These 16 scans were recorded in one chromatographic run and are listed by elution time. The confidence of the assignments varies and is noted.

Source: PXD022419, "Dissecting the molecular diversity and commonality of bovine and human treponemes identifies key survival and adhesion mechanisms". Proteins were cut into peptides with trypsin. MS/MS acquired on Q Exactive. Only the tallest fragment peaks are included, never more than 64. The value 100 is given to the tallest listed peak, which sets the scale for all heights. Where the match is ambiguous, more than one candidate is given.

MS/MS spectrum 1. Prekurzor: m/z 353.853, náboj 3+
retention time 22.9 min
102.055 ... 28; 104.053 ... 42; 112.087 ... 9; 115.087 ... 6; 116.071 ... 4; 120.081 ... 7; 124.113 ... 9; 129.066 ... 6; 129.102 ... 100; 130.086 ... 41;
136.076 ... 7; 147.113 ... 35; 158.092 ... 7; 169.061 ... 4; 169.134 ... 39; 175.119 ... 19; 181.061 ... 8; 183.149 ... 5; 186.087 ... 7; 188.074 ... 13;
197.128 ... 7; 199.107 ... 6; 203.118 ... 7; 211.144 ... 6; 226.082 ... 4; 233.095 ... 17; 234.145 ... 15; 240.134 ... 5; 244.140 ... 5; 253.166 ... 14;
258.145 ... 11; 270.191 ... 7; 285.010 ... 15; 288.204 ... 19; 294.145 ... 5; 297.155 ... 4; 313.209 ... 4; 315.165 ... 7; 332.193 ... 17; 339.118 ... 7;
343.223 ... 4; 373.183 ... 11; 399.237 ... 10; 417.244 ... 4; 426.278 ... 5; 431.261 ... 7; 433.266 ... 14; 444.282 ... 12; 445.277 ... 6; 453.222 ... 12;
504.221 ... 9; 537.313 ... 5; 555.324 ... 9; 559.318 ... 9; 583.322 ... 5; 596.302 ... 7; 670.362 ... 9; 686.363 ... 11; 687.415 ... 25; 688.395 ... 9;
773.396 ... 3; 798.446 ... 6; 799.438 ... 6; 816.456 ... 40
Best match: LREEDELR (90%)
Modified residues: none
Identified fragments:
Imm-E: 102.055
Imm-R-NH3: 112.087
y1-NH3: 158.092
y1: 175.119
b2-NH3: 253.166
b2: 270.191
y2: 288.204
b3: 399.237
y3: 417.244

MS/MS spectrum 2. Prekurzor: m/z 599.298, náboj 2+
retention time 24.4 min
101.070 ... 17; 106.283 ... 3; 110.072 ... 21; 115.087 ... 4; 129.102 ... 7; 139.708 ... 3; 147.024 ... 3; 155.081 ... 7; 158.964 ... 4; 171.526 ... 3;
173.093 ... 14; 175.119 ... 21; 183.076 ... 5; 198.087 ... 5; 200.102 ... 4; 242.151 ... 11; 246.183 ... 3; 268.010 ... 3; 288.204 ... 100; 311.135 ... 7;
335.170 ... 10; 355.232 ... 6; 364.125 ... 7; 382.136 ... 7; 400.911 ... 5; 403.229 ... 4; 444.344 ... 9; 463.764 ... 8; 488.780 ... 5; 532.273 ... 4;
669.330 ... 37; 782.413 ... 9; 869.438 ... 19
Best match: EAQSLHEDLR (99%)
Modified residues: none
Identified fragments:
Imm-Q: 101.070
Imm-H: 110.072
a2: 173.093
y1: 175.119
b2-H2O: 183.076
int(AQ): 200.102
y2: 288.204
b3-H2O: 311.135
y5++: 335.170
int(HED-H2O): 364.125
int(HED): 382.136
y3: 403.229
y4: 532.273
y5: 669.330
y6: 782.413
y7: 869.438

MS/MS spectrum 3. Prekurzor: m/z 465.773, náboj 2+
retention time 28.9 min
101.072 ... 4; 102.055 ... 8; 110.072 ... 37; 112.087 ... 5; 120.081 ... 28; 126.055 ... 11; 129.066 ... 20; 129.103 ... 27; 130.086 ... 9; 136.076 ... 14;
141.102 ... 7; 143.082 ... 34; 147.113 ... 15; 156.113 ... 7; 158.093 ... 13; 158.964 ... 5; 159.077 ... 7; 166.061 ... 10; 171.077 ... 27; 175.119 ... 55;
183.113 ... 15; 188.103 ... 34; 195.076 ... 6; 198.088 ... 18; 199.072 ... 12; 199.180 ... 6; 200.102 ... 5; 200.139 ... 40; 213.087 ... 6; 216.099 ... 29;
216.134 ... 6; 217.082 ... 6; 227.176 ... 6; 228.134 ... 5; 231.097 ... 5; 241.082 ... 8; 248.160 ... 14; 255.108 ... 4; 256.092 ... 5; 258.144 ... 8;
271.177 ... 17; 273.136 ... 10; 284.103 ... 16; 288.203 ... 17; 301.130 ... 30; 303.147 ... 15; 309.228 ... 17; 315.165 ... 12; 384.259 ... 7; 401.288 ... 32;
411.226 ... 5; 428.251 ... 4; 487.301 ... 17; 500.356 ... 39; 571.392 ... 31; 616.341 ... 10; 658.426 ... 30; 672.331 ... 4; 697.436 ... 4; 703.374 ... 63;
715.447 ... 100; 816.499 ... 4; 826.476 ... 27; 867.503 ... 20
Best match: NTGSAVIIR (99%)
Modified residues: none
Identified fragments:
Imm-R-NH3: 112.087
y1-NH3: 158.093
int(TG): 159.077
y1: 175.119
a2: 188.103
b2-H2O: 198.088
b2-NH3: 199.072
int(II-CO): 199.180
b2: 216.099
int(II): 227.176
b3-H2O: 255.108
b3-NH3: 256.092
int(SAV): 258.144
y2-NH3: 271.177
y2: 288.203
int(GSAV): 315.165
y3-NH3: 384.259
y3: 401.288
y4: 500.356
y5: 571.392
y6: 658.426
y7-H2O: 697.436
y7: 715.447
y8: 816.499

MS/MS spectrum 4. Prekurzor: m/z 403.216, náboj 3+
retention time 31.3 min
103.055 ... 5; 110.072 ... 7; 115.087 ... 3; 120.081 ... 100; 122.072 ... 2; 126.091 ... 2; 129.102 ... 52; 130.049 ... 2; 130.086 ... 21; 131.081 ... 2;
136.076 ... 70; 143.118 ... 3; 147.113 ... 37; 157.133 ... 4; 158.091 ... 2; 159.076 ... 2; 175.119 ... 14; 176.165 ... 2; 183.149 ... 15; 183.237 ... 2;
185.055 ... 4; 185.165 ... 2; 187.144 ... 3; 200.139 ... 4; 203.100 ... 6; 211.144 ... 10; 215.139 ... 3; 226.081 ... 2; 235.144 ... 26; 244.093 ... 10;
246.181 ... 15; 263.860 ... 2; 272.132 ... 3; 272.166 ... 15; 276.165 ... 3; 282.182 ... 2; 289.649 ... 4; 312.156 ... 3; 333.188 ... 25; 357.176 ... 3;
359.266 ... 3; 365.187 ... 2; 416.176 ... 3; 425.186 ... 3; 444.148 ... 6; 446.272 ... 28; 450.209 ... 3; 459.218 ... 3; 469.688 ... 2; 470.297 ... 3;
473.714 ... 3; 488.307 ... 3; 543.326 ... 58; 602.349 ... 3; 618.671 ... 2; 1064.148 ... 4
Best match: AKDSGFNEIVK (99%)
Modified residues: none
Identified fragments:
Imm-F: 120.081
y1-H2O: 129.102
y1-NH3: 130.086
y1: 147.113
b2: 200.139
y2: 246.181
int(NEI): 357.176
y3: 359.266
b8++: 425.186
b5: 459.218
y4-H2O: 470.297
y4: 488.307
y5: 602.349

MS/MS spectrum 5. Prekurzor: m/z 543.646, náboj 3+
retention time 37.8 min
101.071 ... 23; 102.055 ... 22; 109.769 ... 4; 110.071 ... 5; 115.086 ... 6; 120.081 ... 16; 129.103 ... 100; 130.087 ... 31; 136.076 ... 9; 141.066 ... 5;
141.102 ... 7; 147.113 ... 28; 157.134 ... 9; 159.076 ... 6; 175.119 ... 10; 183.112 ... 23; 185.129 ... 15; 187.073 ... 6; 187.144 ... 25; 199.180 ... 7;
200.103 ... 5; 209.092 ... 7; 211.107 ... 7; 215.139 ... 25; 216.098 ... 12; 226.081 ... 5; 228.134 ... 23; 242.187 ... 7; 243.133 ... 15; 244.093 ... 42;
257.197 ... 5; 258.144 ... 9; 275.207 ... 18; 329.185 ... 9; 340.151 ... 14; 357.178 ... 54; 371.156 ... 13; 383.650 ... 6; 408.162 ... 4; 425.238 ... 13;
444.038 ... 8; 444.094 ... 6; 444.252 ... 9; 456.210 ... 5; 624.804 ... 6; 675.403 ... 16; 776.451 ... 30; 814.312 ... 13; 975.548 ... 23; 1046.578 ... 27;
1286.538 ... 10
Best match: INELIAAQTGTEIKK (99%)
Modified residues: none
Identified fragments:
Imm-Q: 101.071
Imm-E: 102.055
y1-H2O: 129.103
y1-NH3: 130.087
y1: 147.113
b2-NH3: 211.107
b2: 228.134
y2-H2O: 257.197
y2: 275.207
a3: 329.185
b3-NH3: 340.151
b3: 357.178
y6: 675.403
y7: 776.451
y9: 975.548
y10: 1046.578

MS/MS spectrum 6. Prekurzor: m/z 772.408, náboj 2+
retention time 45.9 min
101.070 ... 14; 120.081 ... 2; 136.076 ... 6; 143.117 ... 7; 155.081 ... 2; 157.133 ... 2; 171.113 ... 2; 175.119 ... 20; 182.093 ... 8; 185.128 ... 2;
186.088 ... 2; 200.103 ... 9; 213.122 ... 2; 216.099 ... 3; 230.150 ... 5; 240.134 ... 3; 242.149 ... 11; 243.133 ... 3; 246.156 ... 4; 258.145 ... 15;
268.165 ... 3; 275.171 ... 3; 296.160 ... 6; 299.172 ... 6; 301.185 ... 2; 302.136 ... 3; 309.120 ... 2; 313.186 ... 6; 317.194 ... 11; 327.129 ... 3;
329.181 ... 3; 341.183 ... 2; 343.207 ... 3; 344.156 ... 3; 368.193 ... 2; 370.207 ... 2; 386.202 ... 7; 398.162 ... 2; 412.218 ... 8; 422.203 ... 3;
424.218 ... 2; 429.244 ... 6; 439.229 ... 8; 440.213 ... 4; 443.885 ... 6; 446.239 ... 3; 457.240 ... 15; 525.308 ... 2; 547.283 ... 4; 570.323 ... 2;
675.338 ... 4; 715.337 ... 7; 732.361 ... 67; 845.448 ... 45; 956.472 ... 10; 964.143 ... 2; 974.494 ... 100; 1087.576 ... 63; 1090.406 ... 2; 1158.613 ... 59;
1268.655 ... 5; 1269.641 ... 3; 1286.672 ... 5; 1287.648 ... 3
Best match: SGIQAIEIGQTEAAR (99%)
Modified residues: none
Identified fragments:
Imm-Q: 101.070
int(GI-CO): 143.117
int(AI-CO): 157.133
int(GI): 171.113
y1: 175.119
int(AI): 185.128
int(GQ): 186.088
int(QA): 200.103
a3: 230.150
b3-H2O: 240.134
int(IQ): 242.149
int(IE): 243.133
y2: 246.156
b3: 258.145
int(GIQ): 299.172
int(TEA): 302.136
int(IQA): 313.186
y3: 317.194
b4-H2O: 368.193
int(GIQA): 370.207
b4: 386.202
a5: 429.244
b5-H2O: 439.229
b5-NH3: 440.213
y4: 446.239
b5: 457.240
y5: 547.283
b6: 570.323
y6: 675.338
y7-NH3: 715.337
y7: 732.361
y8: 845.448
y9-H2O: 956.472
y9: 974.494
y10: 1087.576
y11: 1158.613
y12-H2O: 1268.655
y12-NH3: 1269.641
y12: 1286.672

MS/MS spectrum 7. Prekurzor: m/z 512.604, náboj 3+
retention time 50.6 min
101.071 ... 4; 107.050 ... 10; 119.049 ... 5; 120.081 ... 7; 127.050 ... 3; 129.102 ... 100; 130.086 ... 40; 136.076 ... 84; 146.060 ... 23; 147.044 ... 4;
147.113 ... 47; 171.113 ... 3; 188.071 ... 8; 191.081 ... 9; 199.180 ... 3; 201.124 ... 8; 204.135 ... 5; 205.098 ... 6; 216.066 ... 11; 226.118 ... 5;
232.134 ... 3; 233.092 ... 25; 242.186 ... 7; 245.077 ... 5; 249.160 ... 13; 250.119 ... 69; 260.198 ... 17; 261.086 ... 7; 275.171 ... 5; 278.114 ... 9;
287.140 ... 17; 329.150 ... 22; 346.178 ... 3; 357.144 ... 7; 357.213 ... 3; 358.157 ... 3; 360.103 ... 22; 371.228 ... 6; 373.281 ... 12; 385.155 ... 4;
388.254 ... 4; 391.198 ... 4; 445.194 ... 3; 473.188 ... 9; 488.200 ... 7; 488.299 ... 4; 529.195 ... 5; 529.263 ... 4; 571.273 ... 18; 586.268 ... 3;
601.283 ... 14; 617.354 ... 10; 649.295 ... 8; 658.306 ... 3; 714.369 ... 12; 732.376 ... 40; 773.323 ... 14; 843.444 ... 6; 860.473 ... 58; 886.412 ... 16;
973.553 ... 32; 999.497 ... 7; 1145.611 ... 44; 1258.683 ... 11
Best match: NYIGDIKDEDLLK (99%)
Modified residues: none
Identified fragments:
y1-H2O: 129.102
y1-NH3: 130.086
Imm-Y: 136.076
y1: 147.113
int(IG): 171.113
y2-H2O: 242.186
int(DE): 245.077
a2: 250.119
y2: 260.198
b2-NH3: 261.086
b2: 278.114
int(DIK): 357.213
int(DED): 360.103
y3: 373.281
b3: 391.198
int(DEDL): 473.188
int(KDED): 488.200
y5: 617.354
y6-H2O: 714.369
y6: 732.376
y7-NH3: 843.444
y7: 860.473
y8: 973.553
y10: 1145.611
y11: 1258.683

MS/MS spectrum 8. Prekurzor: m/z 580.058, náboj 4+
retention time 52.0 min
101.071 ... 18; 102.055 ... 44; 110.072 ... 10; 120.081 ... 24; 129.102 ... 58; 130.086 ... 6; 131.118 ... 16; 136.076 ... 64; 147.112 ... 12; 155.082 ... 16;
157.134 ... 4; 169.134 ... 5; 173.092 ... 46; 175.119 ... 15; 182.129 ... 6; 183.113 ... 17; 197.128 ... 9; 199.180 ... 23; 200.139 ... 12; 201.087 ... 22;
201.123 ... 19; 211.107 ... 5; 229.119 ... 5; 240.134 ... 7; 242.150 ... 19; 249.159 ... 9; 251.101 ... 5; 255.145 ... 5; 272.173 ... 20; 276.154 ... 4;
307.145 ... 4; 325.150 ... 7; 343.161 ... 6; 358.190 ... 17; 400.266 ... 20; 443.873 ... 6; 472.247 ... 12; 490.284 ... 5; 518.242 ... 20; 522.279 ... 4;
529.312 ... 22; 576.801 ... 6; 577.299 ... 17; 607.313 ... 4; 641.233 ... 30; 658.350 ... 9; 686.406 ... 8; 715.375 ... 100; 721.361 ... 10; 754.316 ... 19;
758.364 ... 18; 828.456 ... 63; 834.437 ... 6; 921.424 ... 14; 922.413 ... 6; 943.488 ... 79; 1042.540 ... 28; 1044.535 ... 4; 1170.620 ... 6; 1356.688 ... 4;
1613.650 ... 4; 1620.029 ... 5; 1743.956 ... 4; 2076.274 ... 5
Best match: AENSDKLYILQVDIGEEKPR (99%)
Modified residues: none
Identified fragments:
Imm-Q: 101.071
Imm-E: 102.055
Imm-Y: 136.076
a2: 173.092
y1: 175.119
b2: 201.087
int(DI-CO): 201.123
int(DI): 229.119
int(LQ): 242.150
y2-NH3: 255.145
y2: 272.173
int(QVD): 343.161
y6++: 358.190
y3: 400.266
y8++: 472.247
y4: 529.312
y10-H2O++: 576.801
y10-NH3++: 577.299
y5: 658.350
y6: 715.375
b7: 758.364
y7: 828.456
b8: 921.424
y8: 943.488
y9: 1042.540
y10: 1170.620

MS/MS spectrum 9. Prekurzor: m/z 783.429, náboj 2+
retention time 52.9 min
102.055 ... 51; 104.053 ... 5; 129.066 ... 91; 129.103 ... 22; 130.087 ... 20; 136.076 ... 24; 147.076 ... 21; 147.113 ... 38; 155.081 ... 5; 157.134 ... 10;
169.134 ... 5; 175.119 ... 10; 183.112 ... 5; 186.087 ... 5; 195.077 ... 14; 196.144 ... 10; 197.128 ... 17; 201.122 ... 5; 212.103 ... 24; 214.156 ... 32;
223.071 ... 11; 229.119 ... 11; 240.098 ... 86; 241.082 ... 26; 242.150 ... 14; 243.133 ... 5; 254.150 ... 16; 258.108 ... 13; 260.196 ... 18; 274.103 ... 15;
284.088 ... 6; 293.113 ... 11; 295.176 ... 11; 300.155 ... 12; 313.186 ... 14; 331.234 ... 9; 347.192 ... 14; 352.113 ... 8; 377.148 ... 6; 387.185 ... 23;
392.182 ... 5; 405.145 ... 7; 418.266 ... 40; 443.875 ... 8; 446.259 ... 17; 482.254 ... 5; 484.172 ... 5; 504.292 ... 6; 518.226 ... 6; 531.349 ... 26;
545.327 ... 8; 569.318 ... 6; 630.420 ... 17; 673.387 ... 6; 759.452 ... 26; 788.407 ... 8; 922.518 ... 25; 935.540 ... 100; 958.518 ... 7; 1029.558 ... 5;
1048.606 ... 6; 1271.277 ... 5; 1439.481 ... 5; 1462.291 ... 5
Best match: MSGELLPGVLHVSAR (90%)
Modified residues: none
Identified fragments:
Imm-E: 102.055
Imm-M: 104.053
y1: 175.119
a4: 377.148
b4: 405.145
b5: 518.226
y5: 569.318
y9: 935.540
y10: 1048.606

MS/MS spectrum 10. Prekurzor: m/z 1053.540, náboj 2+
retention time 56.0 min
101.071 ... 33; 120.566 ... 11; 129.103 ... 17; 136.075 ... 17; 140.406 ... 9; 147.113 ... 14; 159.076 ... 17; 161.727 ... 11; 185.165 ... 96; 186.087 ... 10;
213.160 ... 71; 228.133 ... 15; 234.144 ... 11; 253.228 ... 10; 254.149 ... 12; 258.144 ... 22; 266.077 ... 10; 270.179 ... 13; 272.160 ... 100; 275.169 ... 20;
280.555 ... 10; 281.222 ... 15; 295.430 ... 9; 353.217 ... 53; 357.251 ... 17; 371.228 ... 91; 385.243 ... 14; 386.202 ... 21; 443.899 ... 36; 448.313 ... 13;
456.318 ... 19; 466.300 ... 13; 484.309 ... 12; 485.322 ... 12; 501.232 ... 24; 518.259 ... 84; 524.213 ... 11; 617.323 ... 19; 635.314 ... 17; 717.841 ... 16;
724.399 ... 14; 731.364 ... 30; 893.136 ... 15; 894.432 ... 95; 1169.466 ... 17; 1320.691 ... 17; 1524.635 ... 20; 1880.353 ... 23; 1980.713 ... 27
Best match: VITGILNADSEVYNVNEQK (98%)
Modified residues: none
Identified fragments:
Imm-Q: 101.071
y1-H2O: 129.103
Imm-Y: 136.075
y1: 147.113
int(TG): 159.076
a2: 185.165
int(NA): 186.087
b2: 213.160
int(LN): 228.133
int(ITG-H2O): 254.149
y2-NH3: 258.144
int(ITG): 272.160
y2: 275.169
b4-H2O: 353.217
b4: 371.228
int(ITGI): 385.243
y3-H2O: 386.202
a5: 456.318
b5-H2O: 466.300
b5: 484.309
y4-NH3: 501.232
y4: 518.259
y5: 617.323
y6: 731.364
y7: 894.432

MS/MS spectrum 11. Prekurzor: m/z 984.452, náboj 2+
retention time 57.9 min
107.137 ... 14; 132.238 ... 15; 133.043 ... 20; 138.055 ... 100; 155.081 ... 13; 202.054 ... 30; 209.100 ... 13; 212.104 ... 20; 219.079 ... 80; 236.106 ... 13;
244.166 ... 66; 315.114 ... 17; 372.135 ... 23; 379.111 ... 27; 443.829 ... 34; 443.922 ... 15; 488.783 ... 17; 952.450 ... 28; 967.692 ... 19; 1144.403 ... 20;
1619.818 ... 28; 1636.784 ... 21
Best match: AM(ox)C(cam)PNVDLVTM(ox)DITMPK (50%); alternatively AM(ox)C(cam)PNVDLVTMDITM(ox)PK (40%)
Too few site-determining ions to place the modification firmly.
Identified fragments for the first candidate:
Imm-C(cam): 133.043
b2-CH4SO: 155.081
b2: 219.079
y2: 244.166
b3-CH4SO: 315.114
int(C(cam)PN): 372.135
b3: 379.111
y8: 952.450

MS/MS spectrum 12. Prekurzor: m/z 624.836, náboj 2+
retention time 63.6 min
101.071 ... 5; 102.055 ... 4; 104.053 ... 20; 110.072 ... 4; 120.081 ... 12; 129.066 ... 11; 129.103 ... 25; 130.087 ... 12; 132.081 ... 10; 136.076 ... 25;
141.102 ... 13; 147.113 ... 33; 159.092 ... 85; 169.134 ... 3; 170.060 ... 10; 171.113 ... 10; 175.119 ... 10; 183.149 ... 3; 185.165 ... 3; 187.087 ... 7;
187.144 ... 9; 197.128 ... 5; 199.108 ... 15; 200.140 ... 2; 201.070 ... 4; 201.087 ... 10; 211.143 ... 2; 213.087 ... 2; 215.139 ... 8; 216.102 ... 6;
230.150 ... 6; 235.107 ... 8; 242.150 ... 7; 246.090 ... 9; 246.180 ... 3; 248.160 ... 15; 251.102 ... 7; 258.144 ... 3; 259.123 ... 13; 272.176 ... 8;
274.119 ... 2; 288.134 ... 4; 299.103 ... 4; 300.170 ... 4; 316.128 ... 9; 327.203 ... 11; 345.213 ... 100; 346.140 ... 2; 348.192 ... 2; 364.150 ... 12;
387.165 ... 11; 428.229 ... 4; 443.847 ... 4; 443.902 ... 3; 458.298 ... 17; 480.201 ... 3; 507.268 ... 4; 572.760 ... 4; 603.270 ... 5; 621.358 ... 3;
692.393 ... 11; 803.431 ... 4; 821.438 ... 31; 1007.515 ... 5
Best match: GALWEAYLPTK (99%)
Modified residues: none
Identified fragments:
a2: 101.071
Imm-E: 102.055
b2: 129.066
y1-H2O: 129.103
y1-NH3: 130.087
Imm-Y: 136.076
y1: 147.113
Imm-W: 159.092
int(PT-CO): 171.113
int(LP-CO): 183.149
int(PT): 199.108
int(EA): 201.087
int(LP): 211.143
y2-H2O: 230.150
int(AY): 235.107
b3: 242.150
y2: 248.160
int(LW-CO): 272.176
int(WE-CO): 288.134
int(LW): 300.170
int(WE): 316.128
y3-H2O: 327.203
y3: 345.213
int(EAY-H2O): 346.140
int(AYL): 348.192
int(EAY): 364.150
int(WEA): 387.165
b4: 428.229
y4: 458.298
y5: 621.358
y6: 692.393
y7-H2O: 803.431
y7: 821.438
y8: 1007.515

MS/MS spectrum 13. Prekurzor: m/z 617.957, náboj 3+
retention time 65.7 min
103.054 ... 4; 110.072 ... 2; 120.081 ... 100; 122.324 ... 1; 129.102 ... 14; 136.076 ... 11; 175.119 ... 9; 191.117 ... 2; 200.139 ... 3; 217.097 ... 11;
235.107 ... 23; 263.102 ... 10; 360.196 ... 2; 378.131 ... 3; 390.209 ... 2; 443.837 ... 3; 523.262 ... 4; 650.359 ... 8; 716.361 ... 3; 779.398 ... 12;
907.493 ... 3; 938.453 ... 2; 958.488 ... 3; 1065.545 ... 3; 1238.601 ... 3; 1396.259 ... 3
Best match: FDFDFDGTKEFLSQR (90%)
Modified residues: none
Identified fragments:
Imm-F: 120.081
y1: 175.119
a2: 235.107
b2: 263.102
int(DFD): 378.131
y3: 390.209
y5: 650.359
y6: 779.398
y7: 907.493

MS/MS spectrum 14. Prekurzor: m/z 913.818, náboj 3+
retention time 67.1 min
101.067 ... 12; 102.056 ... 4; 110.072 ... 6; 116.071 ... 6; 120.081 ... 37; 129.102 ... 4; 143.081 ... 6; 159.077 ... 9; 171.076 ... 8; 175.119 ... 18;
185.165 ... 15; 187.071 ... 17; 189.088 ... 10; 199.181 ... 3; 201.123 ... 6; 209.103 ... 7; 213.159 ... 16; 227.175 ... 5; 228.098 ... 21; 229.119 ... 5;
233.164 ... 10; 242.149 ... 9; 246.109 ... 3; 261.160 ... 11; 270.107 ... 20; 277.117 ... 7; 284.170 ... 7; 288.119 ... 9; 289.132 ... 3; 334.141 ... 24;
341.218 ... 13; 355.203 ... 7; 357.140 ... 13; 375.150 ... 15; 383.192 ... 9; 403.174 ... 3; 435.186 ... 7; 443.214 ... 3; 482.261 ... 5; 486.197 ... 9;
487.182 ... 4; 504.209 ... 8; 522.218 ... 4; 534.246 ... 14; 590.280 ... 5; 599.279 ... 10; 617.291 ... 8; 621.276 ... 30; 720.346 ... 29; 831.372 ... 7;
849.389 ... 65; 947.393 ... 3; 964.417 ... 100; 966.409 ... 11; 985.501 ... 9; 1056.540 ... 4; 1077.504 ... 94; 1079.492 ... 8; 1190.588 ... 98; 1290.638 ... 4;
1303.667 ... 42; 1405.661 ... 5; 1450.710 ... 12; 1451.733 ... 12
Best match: VLQIATNPGDLVLDSFAGSGTTGAVAHK (90%)
Modified residues: none
Identified fragments:
Imm-H: 110.072
Imm-F: 120.081
y1-H2O: 129.102
a2: 185.165
b2: 213.159
y2: 284.170
b3: 341.218
y3: 355.203
y11: 985.501
y12: 1056.540
y14: 1290.638
y15: 1405.661
Probably mixed in: STGEFLLIDEVSGGNMR, charge 2, m/z 912.95; its peaks: y1 175.119, b2 189.088, b3 246.109, b4 375.150, b5 522.218, y5 534.246, y6 621.276, y7 720.346, y8 849.389, y9 964.417, y12 1303.667

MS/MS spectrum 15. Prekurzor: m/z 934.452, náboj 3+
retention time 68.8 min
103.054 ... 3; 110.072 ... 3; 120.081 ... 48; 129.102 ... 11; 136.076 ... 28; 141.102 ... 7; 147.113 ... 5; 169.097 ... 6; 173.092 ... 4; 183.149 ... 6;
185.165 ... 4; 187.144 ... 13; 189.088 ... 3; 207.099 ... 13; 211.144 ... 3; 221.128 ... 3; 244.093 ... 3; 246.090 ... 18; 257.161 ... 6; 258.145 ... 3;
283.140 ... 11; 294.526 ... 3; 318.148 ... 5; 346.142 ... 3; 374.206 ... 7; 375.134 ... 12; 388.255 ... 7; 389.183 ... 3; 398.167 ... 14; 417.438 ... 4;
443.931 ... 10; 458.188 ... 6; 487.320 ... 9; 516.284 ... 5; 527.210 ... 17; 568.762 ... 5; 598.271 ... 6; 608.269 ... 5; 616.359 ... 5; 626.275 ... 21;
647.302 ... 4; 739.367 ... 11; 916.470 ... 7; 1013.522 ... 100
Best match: MNEPLYAAYTASDTFIPANDEVIQK (90%)
Modified residues: none
Identified fragments:
Imm-F: 120.081
y1-H2O: 129.102
Imm-Y: 136.076
int(PA-CO): 141.102
y1: 147.113
int(PA): 169.097
int(TA): 173.092
int(PL-CO): 183.149
int(PL): 211.144
int(NE): 244.093
b2: 246.090
y2-H2O: 257.161
y2-NH3: 258.145
int(PAN): 283.140
int(PLY): 374.206
b3: 375.134
y3: 388.255
int(PAND): 398.167
int(NDEV): 458.188
y4: 487.320
int(PLYAA): 516.284
int(PANDE): 527.210
y5: 616.359
int(PANDEV): 626.275
y8: 916.470
y9: 1013.522

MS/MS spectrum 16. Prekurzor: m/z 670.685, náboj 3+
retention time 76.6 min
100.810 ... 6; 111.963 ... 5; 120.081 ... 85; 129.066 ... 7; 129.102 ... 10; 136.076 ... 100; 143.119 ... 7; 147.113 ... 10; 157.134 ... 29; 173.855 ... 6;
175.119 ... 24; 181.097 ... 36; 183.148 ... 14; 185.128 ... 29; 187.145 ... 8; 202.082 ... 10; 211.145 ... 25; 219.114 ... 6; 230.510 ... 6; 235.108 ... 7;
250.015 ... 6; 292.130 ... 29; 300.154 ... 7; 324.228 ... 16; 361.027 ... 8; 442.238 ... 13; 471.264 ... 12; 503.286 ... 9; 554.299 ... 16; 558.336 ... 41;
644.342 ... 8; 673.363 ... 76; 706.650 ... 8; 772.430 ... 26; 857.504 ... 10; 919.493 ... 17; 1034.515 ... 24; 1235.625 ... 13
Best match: YQPLLM(ox)TLDFVDVNGIR (90%)
Modified residues: oxidation on M6
Identified fragments:
Imm-F: 120.081
Imm-Y: 136.076
y1: 175.119
int(PL-CO): 183.148
int(PL): 211.145
b2: 292.130
int(PLL): 324.228
y4-NH3: 442.238
int(PLLM(ox)): 471.264
y5: 558.336
y6: 673.363
y7: 772.430
y8: 919.493